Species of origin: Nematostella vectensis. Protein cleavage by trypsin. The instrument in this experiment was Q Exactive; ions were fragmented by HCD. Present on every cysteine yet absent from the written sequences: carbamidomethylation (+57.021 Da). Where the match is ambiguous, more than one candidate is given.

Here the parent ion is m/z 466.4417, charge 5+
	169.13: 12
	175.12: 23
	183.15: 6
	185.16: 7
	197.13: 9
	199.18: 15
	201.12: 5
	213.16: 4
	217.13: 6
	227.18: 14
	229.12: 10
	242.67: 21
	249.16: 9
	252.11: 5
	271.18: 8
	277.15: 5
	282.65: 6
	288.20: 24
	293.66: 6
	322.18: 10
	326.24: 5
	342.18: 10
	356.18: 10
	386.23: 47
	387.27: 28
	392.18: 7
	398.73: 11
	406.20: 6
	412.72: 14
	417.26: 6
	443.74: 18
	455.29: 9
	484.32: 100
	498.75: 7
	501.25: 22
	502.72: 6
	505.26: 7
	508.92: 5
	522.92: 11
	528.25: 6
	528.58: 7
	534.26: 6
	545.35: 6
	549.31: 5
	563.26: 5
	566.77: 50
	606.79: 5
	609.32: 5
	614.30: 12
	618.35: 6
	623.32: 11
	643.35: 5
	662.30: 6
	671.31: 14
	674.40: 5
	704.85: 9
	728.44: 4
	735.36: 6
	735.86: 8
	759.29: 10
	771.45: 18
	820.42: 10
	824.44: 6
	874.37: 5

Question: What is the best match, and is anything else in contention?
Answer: SKHNFPIGDESEKMPFPVIR (confidence 0.99)

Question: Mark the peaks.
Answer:
175.12	y1
288.20	y2
387.27	y3
484.32	y4
242.67	y4++
728.44	y6
614.30	b5
356.18	b6++
824.44	b7
412.72	b7++
498.75	b9++
563.26	b10++
606.79	b11++
671.31	b12++
735.36	b13++
534.26	b14+++
271.18	y2-NH3
662.30	b12-H2O++
342.18	internal-PFP
735.86	b13++ 13C

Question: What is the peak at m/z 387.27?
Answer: m/z: 387.27 | Ion: y3 | Description: the last 3 residues (VIR), charge 1+

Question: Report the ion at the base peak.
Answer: At m/z 484.32 the ion is y4, which denotes the last 4 residues (PVIR), charge 1+.

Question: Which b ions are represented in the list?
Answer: b5, b6, b7, b9, b10, b11, b12, b13 and b14.

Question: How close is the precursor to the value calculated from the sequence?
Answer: Expected m/z 466.4419; deviation -0.5 ppm.